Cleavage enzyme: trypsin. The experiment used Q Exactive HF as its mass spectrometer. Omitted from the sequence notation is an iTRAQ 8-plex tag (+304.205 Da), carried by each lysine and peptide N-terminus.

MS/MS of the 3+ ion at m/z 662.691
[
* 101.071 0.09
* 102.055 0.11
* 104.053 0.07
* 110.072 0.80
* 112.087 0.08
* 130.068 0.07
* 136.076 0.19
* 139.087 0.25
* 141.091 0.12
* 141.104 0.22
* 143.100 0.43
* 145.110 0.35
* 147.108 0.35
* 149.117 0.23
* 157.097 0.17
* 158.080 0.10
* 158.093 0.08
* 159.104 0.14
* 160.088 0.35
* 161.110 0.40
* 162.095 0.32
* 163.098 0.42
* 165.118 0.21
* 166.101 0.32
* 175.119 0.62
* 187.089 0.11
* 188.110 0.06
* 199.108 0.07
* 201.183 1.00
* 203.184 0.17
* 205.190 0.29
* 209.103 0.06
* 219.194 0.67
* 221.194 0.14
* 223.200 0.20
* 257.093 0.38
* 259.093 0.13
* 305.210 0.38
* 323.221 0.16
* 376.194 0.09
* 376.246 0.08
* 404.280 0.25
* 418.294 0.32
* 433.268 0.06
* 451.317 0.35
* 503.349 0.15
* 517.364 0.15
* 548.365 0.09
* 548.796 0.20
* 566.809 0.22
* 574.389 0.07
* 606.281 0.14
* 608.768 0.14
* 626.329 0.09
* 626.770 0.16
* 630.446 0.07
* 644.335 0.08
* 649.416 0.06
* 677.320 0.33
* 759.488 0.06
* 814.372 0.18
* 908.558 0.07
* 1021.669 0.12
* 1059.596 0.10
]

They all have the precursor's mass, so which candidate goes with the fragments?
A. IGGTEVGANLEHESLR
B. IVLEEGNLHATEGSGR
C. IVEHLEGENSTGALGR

Select B (IVLEEGNLHATEGSGR). The counts of b and y ions that match are 2 for A, 11 for B and 3 for C.

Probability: 99%
Identified fragments:
| m/z | ion |
|---|---|
| 110.072 | imm(H) |
| 175.119 | y1 |
| 305.210 | tag ion |
| 160.088 | y3(2+) |
| 677.320 | y7 |
| 418.294 | b1 |
| 814.372 | y8 |
| 517.364 | b2 |
| 606.281 | y6 |
| 102.055 | imm(E) |
| 1059.596 | b7 |
| 376.194 | y4 |
| 158.093 | y1-NH3 |
| 112.087 | imm(R-NH3) |
| 630.446 | b3 |
| 759.488 | b4 |